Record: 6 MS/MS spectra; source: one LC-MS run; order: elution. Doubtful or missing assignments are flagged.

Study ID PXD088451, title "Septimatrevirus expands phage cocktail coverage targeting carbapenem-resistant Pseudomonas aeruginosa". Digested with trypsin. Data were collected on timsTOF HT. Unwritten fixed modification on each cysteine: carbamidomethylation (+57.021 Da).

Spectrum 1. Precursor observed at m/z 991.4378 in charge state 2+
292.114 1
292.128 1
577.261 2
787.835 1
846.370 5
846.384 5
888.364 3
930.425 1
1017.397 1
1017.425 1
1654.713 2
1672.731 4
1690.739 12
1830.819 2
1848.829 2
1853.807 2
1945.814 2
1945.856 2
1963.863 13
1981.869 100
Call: QYPSTSTTVEGHTDSVGTD (prob. 90%)
Peak annotations:
292.114  y3
292.128  b2
577.261  b5
787.835  b15-NH3 2+
888.364  y9
1017.425  y10
1672.731  b16-H2O
1690.739  b16
1830.819  b18-H2O
1848.829  b18
1853.807  y18
1981.869  p

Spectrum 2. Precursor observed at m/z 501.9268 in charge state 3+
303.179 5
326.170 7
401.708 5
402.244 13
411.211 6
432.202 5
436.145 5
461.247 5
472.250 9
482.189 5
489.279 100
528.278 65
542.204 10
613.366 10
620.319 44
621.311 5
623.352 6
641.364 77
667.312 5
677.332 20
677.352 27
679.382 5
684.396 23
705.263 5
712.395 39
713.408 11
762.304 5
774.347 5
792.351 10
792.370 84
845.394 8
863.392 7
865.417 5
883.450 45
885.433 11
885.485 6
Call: IREELAN[Deamidated]GMSVQR (prob. 35%); else other (prob. 65%)
Peak annotations:
303.179  y2
402.244  y3
432.202  y8 2+
472.250  y4-NH3
489.279  y4
528.278  b4
613.366  a5
620.319  y5
623.352  b5-H2O
641.364  b5
677.332  y6
712.395  b6
774.347  y7-H2O
792.370  y7
845.394  y8-H2O
863.392  y8

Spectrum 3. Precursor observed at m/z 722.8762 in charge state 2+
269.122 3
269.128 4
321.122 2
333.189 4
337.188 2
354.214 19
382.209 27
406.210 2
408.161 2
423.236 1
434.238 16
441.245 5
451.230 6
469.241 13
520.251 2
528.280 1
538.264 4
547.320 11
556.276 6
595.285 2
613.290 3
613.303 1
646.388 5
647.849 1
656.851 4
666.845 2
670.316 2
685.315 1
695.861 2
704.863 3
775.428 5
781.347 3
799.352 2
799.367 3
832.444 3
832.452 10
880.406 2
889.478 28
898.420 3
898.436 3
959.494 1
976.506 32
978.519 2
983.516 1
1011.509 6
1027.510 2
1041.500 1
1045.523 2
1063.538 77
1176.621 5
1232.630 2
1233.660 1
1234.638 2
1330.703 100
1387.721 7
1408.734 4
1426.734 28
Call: GGPGLSSGGEVITTGR (prob. 99%)
Peak annotations:
269.122  b4
333.189  y3
354.214  a5
382.209  b5
434.238  y4
441.245  a6
451.230  b6-H2O
469.241  b6
528.280  a7
538.264  b7-H2O
547.320  y5
556.276  b7
595.285  b8-H2O
613.290  b8
646.388  y6
656.851  y14-H2O 2+
670.316  b9
775.428  y7
781.347  b10-H2O
799.352  b10
832.452  y8
880.406  b11-H2O
889.478  y9
898.420  b11
976.506  y10
983.516  a12
1011.509  b12
1045.523  y11-H2O
1063.538  y11
1176.621  y12
1233.660  y13
1330.703  y14
1387.721  y15

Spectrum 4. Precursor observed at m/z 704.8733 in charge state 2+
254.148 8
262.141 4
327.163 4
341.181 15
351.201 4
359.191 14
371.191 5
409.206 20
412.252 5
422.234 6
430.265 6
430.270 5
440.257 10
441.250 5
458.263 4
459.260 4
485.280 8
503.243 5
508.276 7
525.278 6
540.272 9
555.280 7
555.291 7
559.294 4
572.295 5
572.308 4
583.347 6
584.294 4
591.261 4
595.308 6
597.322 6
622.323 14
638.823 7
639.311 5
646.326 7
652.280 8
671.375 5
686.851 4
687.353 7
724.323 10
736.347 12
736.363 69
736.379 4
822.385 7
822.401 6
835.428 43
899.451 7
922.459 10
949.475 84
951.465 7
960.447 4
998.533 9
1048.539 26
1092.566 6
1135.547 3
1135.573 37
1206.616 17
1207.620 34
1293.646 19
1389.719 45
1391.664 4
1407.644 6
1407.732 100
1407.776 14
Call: LSASVNVNNVFDK with an M+2 precursor (prob. 99%)
Peak annotations:
254.148  b3-H2O
262.141  y2
341.181  b4-H2O
359.191  b4
409.206  y3
430.265  a5
440.257  b5-H2O
458.263  b5
508.276  y4
555.280  b6-NH3
559.294  y10-H2O 2+
572.308  b6
622.323  y5
638.823  y12-NH3 2+
671.375  b7
736.363  y6
835.428  y7
899.451  b9
949.475  y8
998.533  b10
1048.539  y9
1135.573  y10
1206.616  y11
1207.620  y11 13C
1293.646  y12

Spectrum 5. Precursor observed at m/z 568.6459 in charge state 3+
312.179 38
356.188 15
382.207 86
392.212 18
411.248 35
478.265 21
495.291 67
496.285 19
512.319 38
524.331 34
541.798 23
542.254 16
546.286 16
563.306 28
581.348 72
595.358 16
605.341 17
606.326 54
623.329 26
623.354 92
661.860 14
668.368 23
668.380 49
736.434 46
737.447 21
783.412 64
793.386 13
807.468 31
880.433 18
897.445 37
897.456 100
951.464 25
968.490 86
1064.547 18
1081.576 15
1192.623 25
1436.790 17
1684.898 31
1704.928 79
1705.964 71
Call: PGLNIQIANDSGLVHR (prob. 99%)
Peak annotations:
312.179  y2
382.207  b4
392.212  y7 2+
411.248  y3
478.265  b5-NH3
495.291  b5
524.331  y4
581.348  y5
595.358  a6
605.341  b6-H2O
606.326  b6-NH3
623.354  b6
661.860  y12 2+
668.380  y6
736.434  b7
783.412  y7
807.468  b8
880.433  y8-NH3
897.456  y8
951.464  y9-NH3
968.490  y9
1064.547  y10-NH3
1081.576  y10
1192.623  y11-NH3

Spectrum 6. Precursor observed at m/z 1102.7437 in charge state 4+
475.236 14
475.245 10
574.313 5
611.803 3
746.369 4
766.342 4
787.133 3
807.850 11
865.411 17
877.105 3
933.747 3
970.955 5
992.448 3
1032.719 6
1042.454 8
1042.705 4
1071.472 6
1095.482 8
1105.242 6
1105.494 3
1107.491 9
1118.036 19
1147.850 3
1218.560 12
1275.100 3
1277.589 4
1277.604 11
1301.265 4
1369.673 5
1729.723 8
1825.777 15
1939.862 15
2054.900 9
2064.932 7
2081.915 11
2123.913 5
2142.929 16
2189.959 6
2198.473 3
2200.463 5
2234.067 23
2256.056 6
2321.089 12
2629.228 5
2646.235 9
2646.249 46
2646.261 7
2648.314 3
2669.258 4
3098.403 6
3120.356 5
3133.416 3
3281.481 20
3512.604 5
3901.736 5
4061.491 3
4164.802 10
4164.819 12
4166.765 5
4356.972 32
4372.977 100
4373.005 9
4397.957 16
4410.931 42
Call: GW[Oxidation]PEEGIEAGTRWEDVPEDWLCPDCGVGKLDFEMIEIG (prob. 20%); else GWPEEGIEAGTRW[Oxidation]EDVPEDWLCPDCGVGKLDFEMIEIG (prob. 10%); else other (prob. 70%)
Localization is not certain.
Peak annotations for the first candidate:
807.850  b14 2+
1042.454  b10
1729.723  b15
1939.862  y17
2054.900  b18